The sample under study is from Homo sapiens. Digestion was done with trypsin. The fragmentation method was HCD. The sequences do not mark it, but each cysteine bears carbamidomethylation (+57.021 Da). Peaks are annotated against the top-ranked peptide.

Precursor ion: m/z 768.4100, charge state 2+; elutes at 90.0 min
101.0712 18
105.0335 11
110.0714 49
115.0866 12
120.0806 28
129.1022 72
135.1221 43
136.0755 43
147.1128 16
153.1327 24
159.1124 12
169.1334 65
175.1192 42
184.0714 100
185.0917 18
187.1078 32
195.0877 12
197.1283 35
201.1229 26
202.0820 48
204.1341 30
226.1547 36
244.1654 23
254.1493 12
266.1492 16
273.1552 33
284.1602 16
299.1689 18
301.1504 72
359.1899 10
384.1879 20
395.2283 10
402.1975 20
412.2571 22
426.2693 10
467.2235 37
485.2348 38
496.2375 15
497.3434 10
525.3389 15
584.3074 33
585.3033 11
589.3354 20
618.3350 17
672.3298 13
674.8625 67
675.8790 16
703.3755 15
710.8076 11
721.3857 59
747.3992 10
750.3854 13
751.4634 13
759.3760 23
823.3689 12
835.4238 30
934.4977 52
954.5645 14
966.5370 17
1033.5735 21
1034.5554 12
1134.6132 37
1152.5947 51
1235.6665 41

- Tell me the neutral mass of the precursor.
  Taking the proton mass 1.00728 off the m/z and then multiplying by 2 gives 1534.805 Da.

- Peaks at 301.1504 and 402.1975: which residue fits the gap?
  Taking the difference yields 101.0471, in agreement with threonine (T), residue mass 101.0477.

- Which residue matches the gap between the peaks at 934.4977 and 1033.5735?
  The spacing comes out at 99.0758. That corresponds to valine (V), residue mass 99.0684.

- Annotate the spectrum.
  y1+ 147.11, y2+ 204.13, y4+ 496.24, y6+ 721.39, y7+ 835.42, y8+ 934.50, y9+ 1033.57, y10+ 1134.61, y11+ 1235.67, y11++ 618.34, b2+ 202.08, b3+ 301.15, b4+ 402.20, y1-H2O+ 129.10, y2-NH3+ 187.11, b2-H2O+ 184.07, b4-H2O+ 384.19, b5-H2O+ 485.23, b6-H2O+ 584.31, a3+ 273.16, int. VT 201.12, int. PK 226.15, imm. Y 136.08

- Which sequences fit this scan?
  (carb)-SAVTTVVNPKYEGK
Confidence: 0.99